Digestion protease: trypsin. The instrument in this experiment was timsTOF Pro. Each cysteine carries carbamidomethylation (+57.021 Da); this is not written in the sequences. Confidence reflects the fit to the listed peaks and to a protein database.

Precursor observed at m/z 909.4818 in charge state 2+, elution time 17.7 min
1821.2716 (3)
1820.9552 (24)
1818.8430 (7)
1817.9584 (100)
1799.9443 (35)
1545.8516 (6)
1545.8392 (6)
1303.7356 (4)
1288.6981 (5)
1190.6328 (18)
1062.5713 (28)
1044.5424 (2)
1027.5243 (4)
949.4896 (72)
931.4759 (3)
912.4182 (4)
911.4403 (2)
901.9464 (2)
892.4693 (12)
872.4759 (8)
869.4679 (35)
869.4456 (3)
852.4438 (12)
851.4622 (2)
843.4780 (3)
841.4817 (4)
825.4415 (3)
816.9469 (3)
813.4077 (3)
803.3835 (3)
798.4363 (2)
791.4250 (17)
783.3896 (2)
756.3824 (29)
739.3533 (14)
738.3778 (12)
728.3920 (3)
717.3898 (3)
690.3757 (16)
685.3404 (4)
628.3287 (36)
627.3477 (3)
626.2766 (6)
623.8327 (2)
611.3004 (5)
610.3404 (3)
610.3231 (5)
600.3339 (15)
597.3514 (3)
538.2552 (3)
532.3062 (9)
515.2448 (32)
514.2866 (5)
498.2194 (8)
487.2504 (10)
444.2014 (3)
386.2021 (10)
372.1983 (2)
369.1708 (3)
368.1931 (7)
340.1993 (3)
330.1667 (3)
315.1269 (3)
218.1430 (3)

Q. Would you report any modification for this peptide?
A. No.

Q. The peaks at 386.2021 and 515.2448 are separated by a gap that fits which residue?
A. The separation is 129.0427, consistent with glutamate (E) at residue mass 129.0426.

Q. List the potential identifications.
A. ANSLELQLGTTGTNSLAK, probability 99%

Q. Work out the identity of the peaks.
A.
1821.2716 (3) [unknown]
1820.9552 (24) [unknown]
1818.8430 (7) [unknown]
1817.9584 (100) [precursor]
1799.9443 (35) [unknown]
1545.8516 (6) [y15]
1545.8392 (6) [unknown]
1303.7356 (4) [unknown]
1288.6981 (5) [unknown]
1190.6328 (18) [y12]
1062.5713 (28) [y11]
1044.5424 (2) [unknown]
1027.5243 (4) [unknown]
949.4896 (72) [y10]
931.4759 (3) [y10-H2O]
912.4182 (4) [unknown]
911.4403 (2) [unknown]
901.9464 (2) [unknown]
892.4693 (12) [y9]
872.4759 (8) [unknown]
869.4679 (35) [b8]
869.4456 (3) [unknown]
852.4438 (12) [b8-NH3]
851.4622 (2) [b8-H2O]
843.4780 (3) [unknown]
841.4817 (4) [unknown]
825.4415 (3) [unknown]
816.9469 (3) [y16^2+]
813.4077 (3) [unknown]
803.3835 (3) [unknown]
798.4363 (2) [unknown]
791.4250 (17) [y8]
783.3896 (2) [unknown]
756.3824 (29) [b7]
739.3533 (14) [b7-NH3]
738.3778 (12) [b7-H2O]
728.3920 (3) [a7]
717.3898 (3) [unknown]
690.3757 (16) [y7]
685.3404 (4) [unknown]
628.3287 (36) [b6]
627.3477 (3) [unknown]
626.2766 (6) [unknown]
623.8327 (2) [unknown]
611.3004 (5) [b6-NH3]
610.3404 (3) [unknown]
610.3231 (5) [b6-H2O]
600.3339 (15) [a6]
597.3514 (3) [unknown]
538.2552 (3) [unknown]
532.3062 (9) [y5]
515.2448 (32) [b5]
514.2866 (5) [unknown]
498.2194 (8) [b5-NH3]
487.2504 (10) [a5]
444.2014 (3) [unknown]
386.2021 (10) [b4]
372.1983 (2) [unknown]
369.1708 (3) [b4-NH3]
368.1931 (7) [b4-H2O]
340.1993 (3) [unknown]
330.1667 (3) [int(SLE)]
315.1269 (3) [unknown]
218.1430 (3) [unknown]

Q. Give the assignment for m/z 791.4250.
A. Identity of m/z 791.4250: y8 - the last 8 residues (TGTNSLAK), charge 1+.

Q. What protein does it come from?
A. Lipid A deacylase LpxR family protein (Amuc_0823, B2UQC1), residues 145 to 162.

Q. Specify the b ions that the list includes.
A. b4, b5, b6, b7 and b8.